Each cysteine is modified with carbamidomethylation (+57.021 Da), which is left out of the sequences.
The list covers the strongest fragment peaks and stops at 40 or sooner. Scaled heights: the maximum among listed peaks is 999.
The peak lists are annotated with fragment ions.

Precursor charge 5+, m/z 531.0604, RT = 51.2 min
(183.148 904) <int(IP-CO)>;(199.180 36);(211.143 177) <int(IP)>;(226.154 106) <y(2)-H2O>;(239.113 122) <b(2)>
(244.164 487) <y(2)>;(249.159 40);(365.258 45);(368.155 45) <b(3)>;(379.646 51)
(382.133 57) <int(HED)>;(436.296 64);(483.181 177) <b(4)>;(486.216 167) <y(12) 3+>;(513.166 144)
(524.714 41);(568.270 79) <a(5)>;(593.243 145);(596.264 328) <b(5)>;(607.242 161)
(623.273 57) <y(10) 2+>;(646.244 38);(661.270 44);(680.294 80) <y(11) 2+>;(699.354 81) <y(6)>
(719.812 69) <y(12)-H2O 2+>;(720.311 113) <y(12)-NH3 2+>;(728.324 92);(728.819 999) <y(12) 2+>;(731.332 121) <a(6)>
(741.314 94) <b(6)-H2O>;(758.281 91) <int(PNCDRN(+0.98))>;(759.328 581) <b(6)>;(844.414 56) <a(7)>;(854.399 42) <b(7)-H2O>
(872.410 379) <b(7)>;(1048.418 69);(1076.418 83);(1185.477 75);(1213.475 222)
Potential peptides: {"THEDLYIIPIPNCDRN(+0.98)GNFHPK": "probable"}
PTMs: deamidation on N16
Elemental formula: C117H175N33O36S
Calculated mass: 2650.2598 Da
Mass error: +2.2 ppm
Backbone bonds with an ion: 11 of 21

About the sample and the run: Organism of origin: Homo sapiens. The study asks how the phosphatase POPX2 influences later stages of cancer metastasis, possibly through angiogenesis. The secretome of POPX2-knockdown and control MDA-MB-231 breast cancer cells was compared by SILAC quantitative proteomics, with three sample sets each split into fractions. The sample: strain: MDA-MB-231; material: conditioned medium (secretome); method: SILAC, Q Exactive. The digestion used trypsin. Fragment ions were generated by HCD.